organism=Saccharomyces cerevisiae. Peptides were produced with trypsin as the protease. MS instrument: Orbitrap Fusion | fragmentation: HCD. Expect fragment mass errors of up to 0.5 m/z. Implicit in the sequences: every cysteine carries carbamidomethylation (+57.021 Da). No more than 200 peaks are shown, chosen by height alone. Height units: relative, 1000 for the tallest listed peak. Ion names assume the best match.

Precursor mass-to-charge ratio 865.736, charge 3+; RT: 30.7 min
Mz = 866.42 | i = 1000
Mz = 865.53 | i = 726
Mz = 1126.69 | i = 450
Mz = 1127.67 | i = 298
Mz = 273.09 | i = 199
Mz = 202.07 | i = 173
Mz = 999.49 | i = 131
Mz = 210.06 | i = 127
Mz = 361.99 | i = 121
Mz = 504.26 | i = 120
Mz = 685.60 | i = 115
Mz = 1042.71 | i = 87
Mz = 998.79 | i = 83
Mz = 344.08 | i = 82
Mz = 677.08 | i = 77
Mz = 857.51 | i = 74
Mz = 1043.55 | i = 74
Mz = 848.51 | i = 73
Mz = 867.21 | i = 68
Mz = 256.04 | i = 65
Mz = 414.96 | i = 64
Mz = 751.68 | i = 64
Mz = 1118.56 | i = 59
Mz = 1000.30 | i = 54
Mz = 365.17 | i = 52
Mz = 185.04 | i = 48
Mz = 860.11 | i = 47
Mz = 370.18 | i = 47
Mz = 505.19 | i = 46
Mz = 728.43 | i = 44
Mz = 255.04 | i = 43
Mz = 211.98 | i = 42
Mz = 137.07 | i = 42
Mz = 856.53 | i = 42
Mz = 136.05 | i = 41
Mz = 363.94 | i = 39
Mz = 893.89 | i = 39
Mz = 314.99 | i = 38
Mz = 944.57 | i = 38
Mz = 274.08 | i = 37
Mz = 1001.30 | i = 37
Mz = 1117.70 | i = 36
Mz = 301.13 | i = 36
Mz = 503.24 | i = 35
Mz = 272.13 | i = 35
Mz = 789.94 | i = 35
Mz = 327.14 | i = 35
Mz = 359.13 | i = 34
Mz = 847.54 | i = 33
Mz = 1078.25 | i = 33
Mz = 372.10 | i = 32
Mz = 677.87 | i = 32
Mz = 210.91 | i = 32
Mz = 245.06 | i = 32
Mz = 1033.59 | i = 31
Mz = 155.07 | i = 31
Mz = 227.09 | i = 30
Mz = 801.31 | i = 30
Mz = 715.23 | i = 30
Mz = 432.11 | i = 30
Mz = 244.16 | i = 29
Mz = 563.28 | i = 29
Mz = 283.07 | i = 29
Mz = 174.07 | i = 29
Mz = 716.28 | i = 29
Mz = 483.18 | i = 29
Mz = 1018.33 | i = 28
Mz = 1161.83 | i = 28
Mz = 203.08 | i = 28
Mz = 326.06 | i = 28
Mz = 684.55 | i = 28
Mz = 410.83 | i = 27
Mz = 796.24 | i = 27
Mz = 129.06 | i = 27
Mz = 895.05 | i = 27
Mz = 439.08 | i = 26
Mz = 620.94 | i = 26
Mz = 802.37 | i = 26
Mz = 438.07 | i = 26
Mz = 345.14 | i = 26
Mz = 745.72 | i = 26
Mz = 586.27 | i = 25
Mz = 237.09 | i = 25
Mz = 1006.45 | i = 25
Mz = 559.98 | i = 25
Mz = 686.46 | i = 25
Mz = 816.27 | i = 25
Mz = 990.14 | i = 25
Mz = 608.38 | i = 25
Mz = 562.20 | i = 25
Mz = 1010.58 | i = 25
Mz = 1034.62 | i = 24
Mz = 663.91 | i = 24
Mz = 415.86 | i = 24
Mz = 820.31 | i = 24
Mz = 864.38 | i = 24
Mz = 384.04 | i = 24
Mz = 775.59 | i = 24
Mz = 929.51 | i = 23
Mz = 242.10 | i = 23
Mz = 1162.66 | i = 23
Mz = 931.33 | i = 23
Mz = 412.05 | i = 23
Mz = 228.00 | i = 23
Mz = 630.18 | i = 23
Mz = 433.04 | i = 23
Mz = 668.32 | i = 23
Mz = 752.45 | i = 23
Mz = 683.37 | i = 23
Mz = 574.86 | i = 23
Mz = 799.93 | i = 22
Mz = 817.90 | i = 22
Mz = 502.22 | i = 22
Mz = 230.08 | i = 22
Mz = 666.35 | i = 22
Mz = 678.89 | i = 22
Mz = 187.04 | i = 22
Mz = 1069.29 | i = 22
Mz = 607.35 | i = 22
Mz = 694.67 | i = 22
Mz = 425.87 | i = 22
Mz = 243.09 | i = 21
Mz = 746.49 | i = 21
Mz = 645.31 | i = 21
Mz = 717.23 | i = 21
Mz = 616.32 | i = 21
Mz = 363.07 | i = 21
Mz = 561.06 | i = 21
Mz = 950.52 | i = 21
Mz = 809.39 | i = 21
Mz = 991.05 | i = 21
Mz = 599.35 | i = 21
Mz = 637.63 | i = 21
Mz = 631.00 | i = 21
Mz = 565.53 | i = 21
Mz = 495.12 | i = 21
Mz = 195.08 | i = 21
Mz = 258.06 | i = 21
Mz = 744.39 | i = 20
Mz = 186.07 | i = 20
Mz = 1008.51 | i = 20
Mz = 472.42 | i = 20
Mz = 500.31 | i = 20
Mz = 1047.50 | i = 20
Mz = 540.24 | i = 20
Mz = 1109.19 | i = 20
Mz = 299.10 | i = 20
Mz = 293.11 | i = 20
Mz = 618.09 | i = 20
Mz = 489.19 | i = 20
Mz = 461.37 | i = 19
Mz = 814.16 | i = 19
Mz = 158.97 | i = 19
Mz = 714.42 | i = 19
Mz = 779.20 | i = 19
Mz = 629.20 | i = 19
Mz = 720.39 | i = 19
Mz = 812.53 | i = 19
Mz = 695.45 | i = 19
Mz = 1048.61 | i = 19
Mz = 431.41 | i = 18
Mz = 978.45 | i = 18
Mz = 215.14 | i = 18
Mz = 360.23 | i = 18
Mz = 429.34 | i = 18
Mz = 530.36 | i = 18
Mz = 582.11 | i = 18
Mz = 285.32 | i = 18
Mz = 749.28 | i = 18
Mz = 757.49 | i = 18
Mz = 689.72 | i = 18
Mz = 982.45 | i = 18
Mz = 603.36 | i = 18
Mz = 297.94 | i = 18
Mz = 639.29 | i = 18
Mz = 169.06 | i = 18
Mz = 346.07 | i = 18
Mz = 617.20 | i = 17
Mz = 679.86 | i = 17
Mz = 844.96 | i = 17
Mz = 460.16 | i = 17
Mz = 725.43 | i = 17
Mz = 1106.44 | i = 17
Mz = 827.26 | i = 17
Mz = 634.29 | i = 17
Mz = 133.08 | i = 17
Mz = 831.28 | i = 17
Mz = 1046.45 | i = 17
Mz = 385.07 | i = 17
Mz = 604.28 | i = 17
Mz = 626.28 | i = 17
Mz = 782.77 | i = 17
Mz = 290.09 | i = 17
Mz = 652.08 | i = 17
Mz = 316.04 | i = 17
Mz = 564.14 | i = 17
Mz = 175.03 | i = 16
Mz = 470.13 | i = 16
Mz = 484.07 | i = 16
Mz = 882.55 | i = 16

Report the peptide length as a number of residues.
Residue count: 26.

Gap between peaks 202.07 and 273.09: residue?
The two peaks differ by 71.02; this matches alanine (A), residue mass 71.04.

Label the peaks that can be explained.
185.04: y1
299.10: y2
370.18: y3
893.89: y17++
998.79: y19++
1042.71: y20++
1126.69: y22++
751.68: y22+++
202.07: b2
273.09: b3
344.08: b4
599.35: b7
809.39: b9
1117.70: y22-H2O++
255.04: b3-H2O
256.04: b3-NH3
860.11: prec-H2O+++

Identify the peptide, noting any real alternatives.
  NSAAPASPLSNEHITSSTNSGSDANR[Label:13C(6)15N(4)] (99%)

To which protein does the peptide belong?
Target of rapamycin complex 1 subunit TCO89 (TCO89, Q08921), residues 540 to 565.